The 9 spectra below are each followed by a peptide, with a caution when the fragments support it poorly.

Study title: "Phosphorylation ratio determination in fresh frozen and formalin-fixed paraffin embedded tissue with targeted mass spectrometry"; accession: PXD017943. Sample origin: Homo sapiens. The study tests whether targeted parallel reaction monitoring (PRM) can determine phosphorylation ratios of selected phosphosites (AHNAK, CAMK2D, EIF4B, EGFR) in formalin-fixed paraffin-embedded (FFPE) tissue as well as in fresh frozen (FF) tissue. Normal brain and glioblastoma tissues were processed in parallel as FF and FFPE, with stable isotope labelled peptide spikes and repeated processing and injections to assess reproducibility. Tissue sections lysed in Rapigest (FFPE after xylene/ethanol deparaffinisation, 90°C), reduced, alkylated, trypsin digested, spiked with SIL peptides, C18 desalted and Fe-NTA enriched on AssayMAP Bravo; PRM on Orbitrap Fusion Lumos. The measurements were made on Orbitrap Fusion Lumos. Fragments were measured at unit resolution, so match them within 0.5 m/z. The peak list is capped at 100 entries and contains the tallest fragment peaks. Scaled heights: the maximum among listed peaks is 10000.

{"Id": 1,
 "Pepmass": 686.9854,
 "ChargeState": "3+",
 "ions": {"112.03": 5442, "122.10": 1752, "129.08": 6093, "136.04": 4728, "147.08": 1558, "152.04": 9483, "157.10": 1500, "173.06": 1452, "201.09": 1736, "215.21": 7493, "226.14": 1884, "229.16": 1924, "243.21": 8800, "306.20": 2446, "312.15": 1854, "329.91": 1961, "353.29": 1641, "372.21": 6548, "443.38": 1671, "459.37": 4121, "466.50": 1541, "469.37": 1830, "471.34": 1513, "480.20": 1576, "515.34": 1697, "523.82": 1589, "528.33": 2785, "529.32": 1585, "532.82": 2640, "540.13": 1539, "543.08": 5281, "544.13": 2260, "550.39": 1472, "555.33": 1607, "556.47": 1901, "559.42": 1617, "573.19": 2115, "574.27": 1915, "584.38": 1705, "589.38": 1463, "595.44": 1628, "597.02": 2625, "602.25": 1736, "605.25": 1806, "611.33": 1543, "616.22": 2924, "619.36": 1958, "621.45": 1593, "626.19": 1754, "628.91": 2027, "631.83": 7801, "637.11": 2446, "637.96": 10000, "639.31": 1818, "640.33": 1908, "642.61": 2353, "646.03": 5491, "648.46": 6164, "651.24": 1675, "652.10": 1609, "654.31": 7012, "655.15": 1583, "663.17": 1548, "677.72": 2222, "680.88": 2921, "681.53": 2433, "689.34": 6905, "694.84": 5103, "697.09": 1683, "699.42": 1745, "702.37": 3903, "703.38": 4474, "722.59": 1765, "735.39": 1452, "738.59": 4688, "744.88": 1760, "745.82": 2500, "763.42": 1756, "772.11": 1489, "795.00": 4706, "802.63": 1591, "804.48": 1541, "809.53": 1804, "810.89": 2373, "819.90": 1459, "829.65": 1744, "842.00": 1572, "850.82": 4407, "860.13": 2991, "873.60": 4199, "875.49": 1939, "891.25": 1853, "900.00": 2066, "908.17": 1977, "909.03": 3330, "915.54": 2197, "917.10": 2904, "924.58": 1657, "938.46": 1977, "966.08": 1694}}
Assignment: IEEVLSPEGS[Phospho]PSKS[Phospho]PSKK
How sure: 90%
Modifications: phosphorylation on S10 and phosphorylation on S14
Precursor mass error: +1.0 ppm
Protein's organism: Homo sapiens
Identified fragments: 129.08 y1-18, 147.08 y1, 215.21 a2, 243.21 b2, 372.21 b3, 459.37 y4, 471.34 b4, 528.33 y5-98, 584.38 b5, 626.19 y5, 646.03 y12-98^2 or y11^2, 654.31 prec-98^3, 694.84 y12^2, 738.59 y13^2, 795.00 y14^2, 908.17 b17-98^2, 909.03 y16^2, 938.46 y8

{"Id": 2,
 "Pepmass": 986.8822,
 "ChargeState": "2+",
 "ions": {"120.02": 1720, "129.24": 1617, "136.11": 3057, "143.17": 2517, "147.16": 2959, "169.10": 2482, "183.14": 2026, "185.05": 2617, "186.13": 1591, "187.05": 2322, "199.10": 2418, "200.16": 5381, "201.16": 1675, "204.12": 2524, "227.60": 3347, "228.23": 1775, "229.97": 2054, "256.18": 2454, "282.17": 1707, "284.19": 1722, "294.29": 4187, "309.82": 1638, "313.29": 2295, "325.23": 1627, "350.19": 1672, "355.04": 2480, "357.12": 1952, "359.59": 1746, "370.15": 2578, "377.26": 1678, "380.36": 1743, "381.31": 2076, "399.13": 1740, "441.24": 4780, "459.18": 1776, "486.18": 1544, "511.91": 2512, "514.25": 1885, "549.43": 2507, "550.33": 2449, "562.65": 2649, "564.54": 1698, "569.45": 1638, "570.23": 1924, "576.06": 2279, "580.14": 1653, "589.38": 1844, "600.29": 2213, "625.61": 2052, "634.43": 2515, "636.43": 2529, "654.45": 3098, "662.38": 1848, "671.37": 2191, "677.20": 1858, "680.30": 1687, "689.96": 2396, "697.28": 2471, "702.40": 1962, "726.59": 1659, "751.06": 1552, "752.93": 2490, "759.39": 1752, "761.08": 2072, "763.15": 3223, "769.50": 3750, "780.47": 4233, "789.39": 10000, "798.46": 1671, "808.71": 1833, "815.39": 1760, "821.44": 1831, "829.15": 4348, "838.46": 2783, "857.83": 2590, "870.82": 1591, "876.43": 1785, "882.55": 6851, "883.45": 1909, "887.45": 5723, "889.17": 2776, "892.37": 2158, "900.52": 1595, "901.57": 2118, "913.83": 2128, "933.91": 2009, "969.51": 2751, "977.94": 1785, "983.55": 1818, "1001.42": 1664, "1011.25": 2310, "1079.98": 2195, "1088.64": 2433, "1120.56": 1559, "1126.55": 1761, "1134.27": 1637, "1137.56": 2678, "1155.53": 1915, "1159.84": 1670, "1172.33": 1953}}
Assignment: AQPSS[Phospho]S[Phospho]EDELDNVFFK
How sure: 65%
Competing matches: AQPS[Phospho]S[Phospho]SEDELDNVFFK (20%); AQPS[Phospho]SS[Phospho]EDELDNVFFK (10%)
The fragments leave the site open.
Protein's organism: Homo sapiens
Identified fragments for the leading candidate: 120.02 F immonium, 147.16 y1, 183.14 b2-17, 200.16 b2, 294.29 y2, 441.24 y3, 636.43 y5-18, 654.45 y5, 769.50 y6, 882.55 y7, 883.45 y7 isotope, 887.45 y14^2, 977.94 prec-18^2, 1126.55 y9

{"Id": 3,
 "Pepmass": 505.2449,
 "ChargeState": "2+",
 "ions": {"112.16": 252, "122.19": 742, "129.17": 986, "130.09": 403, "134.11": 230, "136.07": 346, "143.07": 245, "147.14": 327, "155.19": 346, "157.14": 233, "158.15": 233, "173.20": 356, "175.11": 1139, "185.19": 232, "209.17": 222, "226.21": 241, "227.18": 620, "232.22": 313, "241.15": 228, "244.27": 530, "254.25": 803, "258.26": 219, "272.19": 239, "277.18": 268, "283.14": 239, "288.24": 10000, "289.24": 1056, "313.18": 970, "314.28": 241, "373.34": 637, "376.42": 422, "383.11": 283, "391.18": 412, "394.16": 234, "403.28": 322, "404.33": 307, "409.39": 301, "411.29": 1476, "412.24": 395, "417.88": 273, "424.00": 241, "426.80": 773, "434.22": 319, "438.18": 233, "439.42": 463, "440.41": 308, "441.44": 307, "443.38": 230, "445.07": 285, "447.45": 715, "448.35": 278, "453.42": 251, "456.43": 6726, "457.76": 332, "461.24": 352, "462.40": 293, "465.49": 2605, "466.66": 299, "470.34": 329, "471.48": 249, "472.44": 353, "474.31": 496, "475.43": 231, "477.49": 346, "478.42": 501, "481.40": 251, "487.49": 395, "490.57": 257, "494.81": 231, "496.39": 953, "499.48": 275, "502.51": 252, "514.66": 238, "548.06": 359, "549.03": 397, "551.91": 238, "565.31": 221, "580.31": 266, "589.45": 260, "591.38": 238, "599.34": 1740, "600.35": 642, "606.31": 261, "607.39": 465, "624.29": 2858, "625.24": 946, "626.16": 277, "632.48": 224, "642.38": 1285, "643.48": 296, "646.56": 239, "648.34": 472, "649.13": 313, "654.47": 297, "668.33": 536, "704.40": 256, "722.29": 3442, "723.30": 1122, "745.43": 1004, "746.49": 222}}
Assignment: unknown

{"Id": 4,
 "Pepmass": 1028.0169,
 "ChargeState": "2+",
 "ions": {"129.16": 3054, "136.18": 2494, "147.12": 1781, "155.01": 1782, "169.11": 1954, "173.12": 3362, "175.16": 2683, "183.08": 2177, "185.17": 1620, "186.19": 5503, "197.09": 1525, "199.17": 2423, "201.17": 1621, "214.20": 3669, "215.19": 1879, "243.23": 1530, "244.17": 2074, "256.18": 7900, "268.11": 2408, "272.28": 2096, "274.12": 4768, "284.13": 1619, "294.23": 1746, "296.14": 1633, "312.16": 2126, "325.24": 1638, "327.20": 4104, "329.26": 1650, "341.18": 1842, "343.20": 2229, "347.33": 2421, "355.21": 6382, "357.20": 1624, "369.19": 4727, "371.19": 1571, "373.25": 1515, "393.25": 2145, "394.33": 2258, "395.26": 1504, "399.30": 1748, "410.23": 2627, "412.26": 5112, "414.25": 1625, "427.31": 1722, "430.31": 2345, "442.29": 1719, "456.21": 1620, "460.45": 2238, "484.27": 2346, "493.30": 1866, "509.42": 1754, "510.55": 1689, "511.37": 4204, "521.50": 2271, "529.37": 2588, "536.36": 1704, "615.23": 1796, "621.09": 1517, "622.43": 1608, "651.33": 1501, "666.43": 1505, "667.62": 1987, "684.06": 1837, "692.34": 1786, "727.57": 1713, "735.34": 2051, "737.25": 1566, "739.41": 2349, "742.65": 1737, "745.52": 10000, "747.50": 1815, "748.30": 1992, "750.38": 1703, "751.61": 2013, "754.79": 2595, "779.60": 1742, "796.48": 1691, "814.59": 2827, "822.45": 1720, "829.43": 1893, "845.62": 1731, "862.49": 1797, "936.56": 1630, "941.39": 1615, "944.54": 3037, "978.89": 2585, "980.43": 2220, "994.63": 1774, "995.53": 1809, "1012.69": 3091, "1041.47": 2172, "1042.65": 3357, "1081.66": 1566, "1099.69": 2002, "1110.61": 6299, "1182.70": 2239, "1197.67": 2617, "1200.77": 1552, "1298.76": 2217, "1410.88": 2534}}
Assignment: TATVSSPLTSPTS[Phospho]PSTLSLK
How sure: 90%
Modifications: phosphorylation on S13
Precursor mass error: +0.4 ppm
Protein's organism: Homo sapiens
Identified fragments: 129.16 y1-18, 147.12 y1, 173.12 b2, 243.23 y2-17, 256.18 b3-18, 274.12 b3, 329.26 y3-18, 347.33 y3, 355.21 b4-18, 373.25 b4, 442.29 b5-18, 460.45 y4 or b5, 529.37 b6-18, 739.41 b8-18, 745.52 y7, 814.59 y8-98, 995.53 y9-18, 1012.69 y10-98, 1042.65 b11, 1099.69 y11-98, 1110.61 y10, 1197.67 y11, 1200.77 y12-98, 1298.76 y12, 1410.88 y14-98

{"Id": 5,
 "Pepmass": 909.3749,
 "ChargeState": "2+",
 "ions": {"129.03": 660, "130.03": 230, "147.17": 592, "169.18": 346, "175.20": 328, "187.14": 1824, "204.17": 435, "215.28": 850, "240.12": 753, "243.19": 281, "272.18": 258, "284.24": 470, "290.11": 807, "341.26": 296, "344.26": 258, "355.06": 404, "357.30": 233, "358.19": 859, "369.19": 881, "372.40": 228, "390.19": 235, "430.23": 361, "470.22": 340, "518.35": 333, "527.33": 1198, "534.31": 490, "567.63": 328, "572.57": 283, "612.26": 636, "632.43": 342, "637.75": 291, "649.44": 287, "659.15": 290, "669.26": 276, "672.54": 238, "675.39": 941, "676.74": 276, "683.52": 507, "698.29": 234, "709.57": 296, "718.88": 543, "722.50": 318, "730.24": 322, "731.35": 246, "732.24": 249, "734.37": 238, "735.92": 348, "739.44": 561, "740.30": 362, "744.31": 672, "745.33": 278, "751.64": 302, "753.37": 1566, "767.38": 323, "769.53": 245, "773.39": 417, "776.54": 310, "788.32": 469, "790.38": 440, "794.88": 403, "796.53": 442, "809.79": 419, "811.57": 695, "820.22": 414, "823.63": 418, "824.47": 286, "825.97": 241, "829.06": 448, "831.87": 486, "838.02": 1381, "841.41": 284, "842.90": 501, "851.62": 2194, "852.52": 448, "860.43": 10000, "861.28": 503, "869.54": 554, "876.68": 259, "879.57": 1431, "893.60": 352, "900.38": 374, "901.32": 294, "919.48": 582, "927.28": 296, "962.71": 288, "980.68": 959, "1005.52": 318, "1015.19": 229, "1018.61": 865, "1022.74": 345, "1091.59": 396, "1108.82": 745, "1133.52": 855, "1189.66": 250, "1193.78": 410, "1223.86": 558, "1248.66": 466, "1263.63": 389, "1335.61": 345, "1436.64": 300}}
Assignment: TLS[Phospho]TSDDVEDRENEK
How sure: 95%
Modifications: phosphorylation on S3
Precursor mass error: -0.6 ppm
Protein's organism: Homo sapiens
Identified fragments: 147.17 y1, 187.14 a2, 215.28 b2, 284.24 b3-98, 390.19 y3, 675.39 y5, 718.88 y12^2, 753.37 y13-98^2, 773.39 y6-17, 790.38 y6, 860.43 prec-98^2, 919.48 y7, 1018.61 y8, 1133.52 y9, 1248.66 y10, 1335.61 y11, 1436.64 y12

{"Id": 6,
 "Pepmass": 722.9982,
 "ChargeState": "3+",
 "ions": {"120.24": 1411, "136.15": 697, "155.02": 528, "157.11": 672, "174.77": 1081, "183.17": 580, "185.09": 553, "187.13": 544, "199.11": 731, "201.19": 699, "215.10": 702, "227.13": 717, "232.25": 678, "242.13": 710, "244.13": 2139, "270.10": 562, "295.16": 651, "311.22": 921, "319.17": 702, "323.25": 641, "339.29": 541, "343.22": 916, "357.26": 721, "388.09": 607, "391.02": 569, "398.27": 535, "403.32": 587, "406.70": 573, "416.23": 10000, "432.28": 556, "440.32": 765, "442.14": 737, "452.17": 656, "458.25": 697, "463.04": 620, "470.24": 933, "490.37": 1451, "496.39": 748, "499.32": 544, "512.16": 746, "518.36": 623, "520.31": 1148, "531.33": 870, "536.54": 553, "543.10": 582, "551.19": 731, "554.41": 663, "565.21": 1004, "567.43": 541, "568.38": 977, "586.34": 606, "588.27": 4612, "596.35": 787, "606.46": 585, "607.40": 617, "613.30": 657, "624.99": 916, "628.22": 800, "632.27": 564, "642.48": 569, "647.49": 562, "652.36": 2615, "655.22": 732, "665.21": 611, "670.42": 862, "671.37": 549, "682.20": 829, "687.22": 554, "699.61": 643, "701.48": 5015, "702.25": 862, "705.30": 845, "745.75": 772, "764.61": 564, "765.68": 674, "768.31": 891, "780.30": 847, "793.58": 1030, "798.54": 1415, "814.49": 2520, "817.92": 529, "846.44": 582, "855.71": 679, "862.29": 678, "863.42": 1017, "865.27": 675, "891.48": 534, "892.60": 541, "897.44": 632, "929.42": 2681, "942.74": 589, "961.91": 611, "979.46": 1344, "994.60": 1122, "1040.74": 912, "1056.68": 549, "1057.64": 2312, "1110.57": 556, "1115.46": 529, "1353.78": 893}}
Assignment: S[Phospho]SSSPELQTLQDILGDPGDK
How sure: 40%
Competing matches: SSSS[Phospho]PELQTLQDILGDPGDK (35%); SSS[Phospho]SPELQTLQDILGDPGDK (15%); SS[Phospho]SSPELQTLQDILGDPGDK (10%)
The fragments leave the site open.
Protein's organism: Homo sapiens
Identified fragments for the leading candidate: 157.11 b2-98, 227.13 a2, 244.13 b3-98 or y2-18, 319.17 y3, 398.27 y4-18, 416.23 y4, 520.31 y10-18^2, 531.33 y5, 588.27 y6, 628.22 b12-98^2 or y12-17^2, 655.22 b6, 670.42 b7-98, 701.48 y7, 768.31 b7, 798.54 b8-98, 814.49 y8, 929.42 y9, 979.46 b9-18, 1057.64 y10, 1110.57 b10, 1353.78 b12

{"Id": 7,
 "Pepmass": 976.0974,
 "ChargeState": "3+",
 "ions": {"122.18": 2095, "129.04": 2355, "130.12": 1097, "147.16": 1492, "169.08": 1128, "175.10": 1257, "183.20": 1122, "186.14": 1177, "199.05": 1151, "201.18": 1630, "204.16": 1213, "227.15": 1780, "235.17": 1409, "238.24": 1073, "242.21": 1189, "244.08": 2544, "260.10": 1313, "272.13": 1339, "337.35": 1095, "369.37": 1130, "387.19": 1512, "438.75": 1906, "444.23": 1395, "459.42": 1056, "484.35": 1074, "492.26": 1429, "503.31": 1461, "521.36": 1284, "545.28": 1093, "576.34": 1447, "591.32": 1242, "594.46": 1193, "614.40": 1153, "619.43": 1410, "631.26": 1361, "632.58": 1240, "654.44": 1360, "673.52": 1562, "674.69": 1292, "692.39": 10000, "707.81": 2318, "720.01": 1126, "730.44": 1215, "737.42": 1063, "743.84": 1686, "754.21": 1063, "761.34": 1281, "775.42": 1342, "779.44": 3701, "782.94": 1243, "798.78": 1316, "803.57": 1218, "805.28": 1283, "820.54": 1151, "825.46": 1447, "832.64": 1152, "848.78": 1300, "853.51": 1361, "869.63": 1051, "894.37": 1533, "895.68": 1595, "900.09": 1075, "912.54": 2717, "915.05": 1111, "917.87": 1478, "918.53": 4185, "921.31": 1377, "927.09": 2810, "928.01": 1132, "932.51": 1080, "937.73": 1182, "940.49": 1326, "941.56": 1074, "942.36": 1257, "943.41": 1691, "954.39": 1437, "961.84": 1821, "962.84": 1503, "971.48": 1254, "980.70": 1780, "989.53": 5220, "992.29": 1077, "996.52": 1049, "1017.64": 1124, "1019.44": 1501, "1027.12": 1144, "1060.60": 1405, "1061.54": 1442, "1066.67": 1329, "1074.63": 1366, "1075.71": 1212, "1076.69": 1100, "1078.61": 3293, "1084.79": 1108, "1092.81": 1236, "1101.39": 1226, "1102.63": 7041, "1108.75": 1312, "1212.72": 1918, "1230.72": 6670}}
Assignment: HPTPGSSDPLIQPSS[Phospho]PAVC[Carbamidomethyl]PEPPSS[Phospho]PK
How sure: 55%
Competing matches: HPTPGSSDPLIQPSS[Phospho]PAVC[Carbamidomethyl]PEPPS[Phospho]SPK (30%); HPTPGSSDPLIQPS[Phospho]SPAVC[Carbamidomethyl]PEPPSS[Phospho]PK (10%); HPTPGSSDPLIQPS[Phospho]SPAVC[Carbamidomethyl]PEPPS[Phospho]SPK (5%)
The fragments leave the site open.
Protein's organism: Homo sapiens
Identified fragments for the leading candidate: 147.16 y1, 235.17 b2, 438.75 b9^2, 594.46 y6-98, 692.39 y6, 779.44 b8, 820.54 y8-98, 918.53 y8, 989.53 b10, 1074.63 y19^2 or a11, 1078.61 y9, 1102.63 b11, 1212.72 b12-18, 1230.72 b12

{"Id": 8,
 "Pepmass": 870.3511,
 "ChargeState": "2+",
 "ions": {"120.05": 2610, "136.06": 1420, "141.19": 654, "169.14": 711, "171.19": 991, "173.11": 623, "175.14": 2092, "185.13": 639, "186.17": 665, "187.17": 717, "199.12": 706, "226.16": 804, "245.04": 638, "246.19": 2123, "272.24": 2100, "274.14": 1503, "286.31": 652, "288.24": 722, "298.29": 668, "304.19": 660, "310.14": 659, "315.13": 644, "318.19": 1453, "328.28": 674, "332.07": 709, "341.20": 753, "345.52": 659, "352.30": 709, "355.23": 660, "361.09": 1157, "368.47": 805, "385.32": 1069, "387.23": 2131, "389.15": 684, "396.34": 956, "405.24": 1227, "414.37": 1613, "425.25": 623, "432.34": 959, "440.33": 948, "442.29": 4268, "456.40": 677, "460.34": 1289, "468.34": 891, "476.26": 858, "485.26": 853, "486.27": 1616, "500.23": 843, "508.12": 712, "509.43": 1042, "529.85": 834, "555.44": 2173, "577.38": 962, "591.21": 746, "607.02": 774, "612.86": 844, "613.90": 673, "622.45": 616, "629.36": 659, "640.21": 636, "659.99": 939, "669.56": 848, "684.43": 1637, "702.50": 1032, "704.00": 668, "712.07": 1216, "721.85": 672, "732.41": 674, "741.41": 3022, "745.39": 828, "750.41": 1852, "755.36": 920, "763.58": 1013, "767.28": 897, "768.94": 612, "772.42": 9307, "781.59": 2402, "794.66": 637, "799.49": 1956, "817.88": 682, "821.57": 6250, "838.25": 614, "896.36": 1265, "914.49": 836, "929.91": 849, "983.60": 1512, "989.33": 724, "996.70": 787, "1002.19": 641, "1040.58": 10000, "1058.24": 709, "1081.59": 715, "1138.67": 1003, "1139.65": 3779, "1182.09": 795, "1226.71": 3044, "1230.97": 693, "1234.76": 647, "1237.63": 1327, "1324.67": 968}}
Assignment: TS[Phospho]FSVGS[Phospho]DDELGPIR
How sure: 70%
Competing matches: T[Phospho]SFSVGS[Phospho]DDELGPIR (25%)
The fragments leave the site open.
Protein's organism: Homo sapiens
Identified fragments for the leading candidate: 120.05 F immonium, 171.19 b2-98, 175.14 y1, 288.24 y2, 318.19 b3-98, 385.32 y3, 405.24 b4-98, 425.25 y4-17, 442.29 y4, 485.26 b4-18, 555.44 y5, 684.43 y6, 799.49 y7, 821.57 prec-98^2, 914.49 y8, 983.60 y9-98, 1040.58 y10-98, 1081.59 y9, 1139.65 y11-98, 1226.71 y12-98, 1237.63 y11, 1324.67 y12

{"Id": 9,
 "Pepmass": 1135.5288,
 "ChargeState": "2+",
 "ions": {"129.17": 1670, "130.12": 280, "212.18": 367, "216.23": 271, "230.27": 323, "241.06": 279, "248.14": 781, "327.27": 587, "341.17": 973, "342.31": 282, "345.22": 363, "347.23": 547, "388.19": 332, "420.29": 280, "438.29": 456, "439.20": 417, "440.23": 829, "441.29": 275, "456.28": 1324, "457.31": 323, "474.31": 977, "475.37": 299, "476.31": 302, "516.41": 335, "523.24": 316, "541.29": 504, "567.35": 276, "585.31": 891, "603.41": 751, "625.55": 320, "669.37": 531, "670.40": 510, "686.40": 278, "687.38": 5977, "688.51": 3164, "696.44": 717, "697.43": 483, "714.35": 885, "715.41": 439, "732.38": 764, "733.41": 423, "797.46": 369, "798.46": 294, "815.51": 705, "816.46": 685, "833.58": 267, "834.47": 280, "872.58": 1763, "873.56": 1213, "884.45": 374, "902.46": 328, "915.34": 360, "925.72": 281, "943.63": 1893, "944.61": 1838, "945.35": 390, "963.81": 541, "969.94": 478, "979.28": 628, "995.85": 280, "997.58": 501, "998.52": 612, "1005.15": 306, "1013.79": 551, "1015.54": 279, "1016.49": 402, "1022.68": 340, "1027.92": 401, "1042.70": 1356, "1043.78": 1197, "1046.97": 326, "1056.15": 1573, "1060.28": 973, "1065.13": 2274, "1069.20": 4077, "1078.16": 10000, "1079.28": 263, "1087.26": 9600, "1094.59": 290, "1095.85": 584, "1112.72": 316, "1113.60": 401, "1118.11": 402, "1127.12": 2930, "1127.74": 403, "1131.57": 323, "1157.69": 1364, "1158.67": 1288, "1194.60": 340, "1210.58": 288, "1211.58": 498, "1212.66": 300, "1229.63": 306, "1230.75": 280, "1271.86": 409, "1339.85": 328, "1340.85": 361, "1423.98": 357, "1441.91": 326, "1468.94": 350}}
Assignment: ESKEEETS[Phospho]IDVAGKPNEVTK
How sure: 70%
Competing matches: ESKEEET[Phospho]SIDVAGKPNEVTK (30%)
The fragments leave the site open.
Protein's organism: Homo sapiens
Identified fragments for the leading candidate: 129.17 y1-18, 230.27 y2-18, 248.14 y2, 327.27 b3-18, 345.22 b3, 347.23 y3, 456.28 b4-18, 474.31 b4, 475.37 b4 isotope, 476.31 y4, 585.31 b5-18, 603.41 b5, 687.38 y6, 688.51 y6 isotope, 714.35 b6-18, 732.38 b6, 733.41 b6 isotope, 834.47 y15^2, 872.58 y8, 873.56 y8 isotope, 902.46 b8-98, 943.63 y9, 1015.54 b9-98, 1042.70 y10, 1113.60 b9, 1157.69 y11, 1210.58 b10-18, 1211.58 b10-17, 1212.66 b10-17 isotope, 1229.63 b11-98, 1230.75 b11-98 isotope, 1339.85 y13-98